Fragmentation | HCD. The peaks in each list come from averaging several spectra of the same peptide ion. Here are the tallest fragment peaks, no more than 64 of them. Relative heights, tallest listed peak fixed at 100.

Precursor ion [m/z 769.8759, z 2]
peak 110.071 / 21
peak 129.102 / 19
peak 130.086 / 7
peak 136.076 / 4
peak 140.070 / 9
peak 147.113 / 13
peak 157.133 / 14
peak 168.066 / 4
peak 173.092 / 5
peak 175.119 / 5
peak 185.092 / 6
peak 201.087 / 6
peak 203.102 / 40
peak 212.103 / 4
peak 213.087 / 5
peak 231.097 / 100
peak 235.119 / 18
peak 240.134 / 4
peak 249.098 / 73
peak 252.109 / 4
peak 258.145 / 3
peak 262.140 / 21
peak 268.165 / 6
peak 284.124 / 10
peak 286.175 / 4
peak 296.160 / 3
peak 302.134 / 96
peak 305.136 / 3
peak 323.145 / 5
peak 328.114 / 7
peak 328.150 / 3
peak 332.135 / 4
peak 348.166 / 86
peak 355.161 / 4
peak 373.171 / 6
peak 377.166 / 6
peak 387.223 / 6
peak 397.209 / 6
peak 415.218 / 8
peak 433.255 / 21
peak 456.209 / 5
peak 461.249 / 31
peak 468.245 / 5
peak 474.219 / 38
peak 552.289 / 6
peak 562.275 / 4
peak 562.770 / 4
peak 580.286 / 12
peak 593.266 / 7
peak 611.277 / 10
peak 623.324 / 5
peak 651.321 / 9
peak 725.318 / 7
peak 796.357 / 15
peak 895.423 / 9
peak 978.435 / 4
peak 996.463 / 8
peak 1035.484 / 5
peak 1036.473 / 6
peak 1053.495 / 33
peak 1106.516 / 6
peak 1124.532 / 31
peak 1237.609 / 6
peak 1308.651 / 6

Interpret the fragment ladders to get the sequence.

A neutral mass of 1537.737 Da follows from the precursor at m/z 769.8759 with charge 2+.

y series, C-terminal residue first, counted from water plus a proton (19.018):
y1 147.113: +128.095 = K
y2 262.140: +115.027 = D
y3 377.166: +115.026 = D
y4 474.219: +97.053 = P
y5 611.277: +137.058 = H
y6 725.318: +114.041 = N
y7 796.357: +71.039 = A
y8 895.423: +99.066 = V
y10 1053.495: +158.072 = maybe A + S, or G + T; order not shown
y11 1124.532: +71.037 = A
y12 1237.609: +113.077 = L/I
y13 1308.651: +71.042 = A
The gap from the last y ion to the whole peptide (MH+) is 230.09, which corresponds to maybe E + T, or M + V; order not shown

b ladder as read from the N-terminus, with a proton (1.007) as the base:
b2 231.097: +230.090 = maybe E + T, or M + V; order not shown
b3 302.134: +71.037 = A
b4 415.218: +113.084 = L/I

These steps get as far as {230.090}ALA{158.072}VANHPDDK, leaving the gaps open. Each L may be isoleucine.

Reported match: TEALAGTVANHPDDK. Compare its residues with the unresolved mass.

230.090: TE, 230.090 by calculation
158.072: GT, 158.069 by calculation
Peptide mass: 1537.737 Da (calculated).

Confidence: 99%
Peak labels:
  110.071 imm. H
  129.102 y1-18
  130.086 y1-17
  147.113 y1
  173.092 int(EA-28)
  201.087 int(EA)
  203.102 a2
  213.087 b2-18
  231.097 b2
  235.119 int(HP)
  240.134 int(GTV-18)
  252.109 int(NH)
  258.145 int(GTV)
  262.140 y2
  284.124 b3-18
  302.134 b3
  323.145 int(ANH)
  328.114 int(PDD)
  377.166 y3
  387.223 a4
  397.209 b4-18
  415.218 b4
  456.209 y4-18
  468.245 b5-18
  474.219 y4
  562.770 y11^2
  593.266 y5-18
  611.277 y5
  725.318 y6
  796.357 y7
  895.423 y8
  1035.484 y10-18
  1036.473 y10-17
  1053.495 y10
  1106.516 y11-18
  1124.532 y11
  1237.609 y12
  1308.651 y13